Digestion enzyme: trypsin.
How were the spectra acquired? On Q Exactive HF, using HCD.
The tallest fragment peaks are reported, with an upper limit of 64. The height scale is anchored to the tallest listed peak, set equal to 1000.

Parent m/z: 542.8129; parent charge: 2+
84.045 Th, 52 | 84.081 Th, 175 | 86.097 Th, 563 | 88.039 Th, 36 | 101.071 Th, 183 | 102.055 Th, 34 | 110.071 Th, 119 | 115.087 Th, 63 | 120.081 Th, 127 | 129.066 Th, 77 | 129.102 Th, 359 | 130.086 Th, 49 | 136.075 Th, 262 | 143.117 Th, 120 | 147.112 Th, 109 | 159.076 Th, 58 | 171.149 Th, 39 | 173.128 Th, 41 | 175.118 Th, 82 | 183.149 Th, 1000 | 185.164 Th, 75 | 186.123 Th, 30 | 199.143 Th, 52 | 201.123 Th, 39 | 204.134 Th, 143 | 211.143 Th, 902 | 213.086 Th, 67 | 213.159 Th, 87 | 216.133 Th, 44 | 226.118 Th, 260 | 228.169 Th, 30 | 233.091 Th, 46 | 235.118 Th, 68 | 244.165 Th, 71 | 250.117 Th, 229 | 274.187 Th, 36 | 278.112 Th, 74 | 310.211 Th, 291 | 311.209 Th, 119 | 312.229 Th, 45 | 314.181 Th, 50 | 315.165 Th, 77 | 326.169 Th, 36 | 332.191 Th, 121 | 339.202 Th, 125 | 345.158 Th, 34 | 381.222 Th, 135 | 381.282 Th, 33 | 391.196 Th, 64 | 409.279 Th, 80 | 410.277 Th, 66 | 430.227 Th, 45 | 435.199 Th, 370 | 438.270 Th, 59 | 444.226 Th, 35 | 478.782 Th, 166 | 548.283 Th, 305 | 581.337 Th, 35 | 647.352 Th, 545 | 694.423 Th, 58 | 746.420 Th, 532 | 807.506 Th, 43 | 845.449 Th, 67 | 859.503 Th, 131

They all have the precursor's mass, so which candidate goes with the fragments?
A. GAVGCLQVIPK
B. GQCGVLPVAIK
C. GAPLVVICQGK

GAPLVVICQGK, labeled C. Matches (b and y ions) = 4 for A, 1 for B and 13 for C.

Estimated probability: 99%
Fragment assignments:
- 147.112: y1
- 204.134: y2
- 332.191: y3
- 435.199: y4
- 548.283: y5
- 647.352: y6
- 746.420: y7
- 859.503: y8
- 478.782: y9^2
- 129.066: b2
- 226.118: b3
- 339.202: b4
- 438.270: b5
- 129.102: y1-18
- 130.086: y1-17
- 186.123: y2-18
- 314.181: y3-18
- 315.165: y3-17
- 101.071: a2
- 311.209: a4
- 410.277: a5
- 171.149: VV-28 internal
- 183.149: PL-28 internal
- 185.164: LV-28 internal
- 199.143: VV internal
- 211.143: PL internal
- 213.159: LV internal
- 310.211: PLV internal
- 312.229: LVV internal
- 345.158: ICQ internal
- 409.279: PLVV internal
- 444.226: VICQ internal
- 84.045: imm(Q-17)
- 84.081: imm(K-17)
- 86.097: imm(L/I)